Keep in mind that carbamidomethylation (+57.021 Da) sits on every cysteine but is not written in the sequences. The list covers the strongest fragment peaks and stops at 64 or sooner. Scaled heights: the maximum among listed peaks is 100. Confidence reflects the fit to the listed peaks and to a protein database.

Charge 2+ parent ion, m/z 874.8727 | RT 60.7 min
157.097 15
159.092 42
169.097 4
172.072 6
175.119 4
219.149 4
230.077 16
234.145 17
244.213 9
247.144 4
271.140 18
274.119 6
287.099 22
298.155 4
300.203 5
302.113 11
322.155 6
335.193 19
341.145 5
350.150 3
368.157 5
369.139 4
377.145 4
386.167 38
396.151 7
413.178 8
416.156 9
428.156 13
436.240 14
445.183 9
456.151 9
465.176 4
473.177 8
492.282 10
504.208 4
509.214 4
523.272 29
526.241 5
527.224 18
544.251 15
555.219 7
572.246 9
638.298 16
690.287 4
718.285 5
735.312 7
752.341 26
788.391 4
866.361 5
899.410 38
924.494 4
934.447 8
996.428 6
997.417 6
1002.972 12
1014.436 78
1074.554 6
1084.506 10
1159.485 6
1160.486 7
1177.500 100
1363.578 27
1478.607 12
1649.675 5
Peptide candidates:
- VGNDWYDFNDSTTSK: 0.99
Elemental formula: C76H105N19O29; Mass error: -1.0 ppm; Backbone bonds with an ion: 13 of 14; Observed mass: 1747.731 Da
Annotation: y2 at 234.145, y3 at 335.193, y4 at 436.240, y5 at 523.272, y6 at 638.298, y7 at 752.341, y8 at 899.410, y9 at 1014.436, y10 at 1177.500, y11 at 1363.578, y12 at 1478.607, y14 at 1649.675, b2 at 157.097, b3 at 271.140, b4 at 386.167, b5 at 572.246, b6 at 735.312, y9-H2O at 996.428, y10-H2O at 1159.485, b4-H2O at 368.157, b4-NH3 at 369.139, b5-NH3 at 555.219, b6-NH3 at 718.285, a5 at 544.251, parent-NH3^2+ at 866.361, int GN at 172.072, int ND at 230.077, int DW-CO at 274.119, int GND at 287.099, int DW at 302.113, int WY-CO at 322.155, int WY at 350.150, int DFN at 377.145, int NDW at 416.156, int DWY at 465.176, int GNDW at 473.177, W immonium at 159.092, y10-H2O isotope at 1160.486

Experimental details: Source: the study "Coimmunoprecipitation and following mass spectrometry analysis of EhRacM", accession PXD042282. Organism(s): Entamoeba histolytica HM-1:IMSS. Sample conditions: strain: HM-1:IMSS; material: trophozoites; genotype: empty vector (pEhEx-HA mock); treatment: DSP crosslinking; medium: BIS medium; extract: anti-HA co-immunoprecipitation eluate. The protease here was trypsin. Note that the instrument was Orbitrap Fusion Lumos.